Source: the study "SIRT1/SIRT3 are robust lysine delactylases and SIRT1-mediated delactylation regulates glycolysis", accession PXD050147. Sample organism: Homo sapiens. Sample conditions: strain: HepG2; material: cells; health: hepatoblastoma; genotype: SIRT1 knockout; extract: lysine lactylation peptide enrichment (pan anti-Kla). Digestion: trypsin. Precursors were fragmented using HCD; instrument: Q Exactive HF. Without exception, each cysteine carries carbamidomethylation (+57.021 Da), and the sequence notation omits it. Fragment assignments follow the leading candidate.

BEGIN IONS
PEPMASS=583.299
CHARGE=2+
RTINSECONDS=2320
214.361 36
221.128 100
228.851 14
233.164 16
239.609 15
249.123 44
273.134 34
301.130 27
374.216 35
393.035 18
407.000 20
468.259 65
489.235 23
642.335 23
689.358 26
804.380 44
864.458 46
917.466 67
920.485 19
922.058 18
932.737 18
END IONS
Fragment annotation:
y3 +AQR	374.216
y4 +D	489.235
y5 +K[+72.0211]	689.358
y6 +D	804.380
y7 +L	917.466
b2 +TF	249.123
a2	221.128
Peptide candidates:
1. TFLDK[+72.0211]DAQR | likely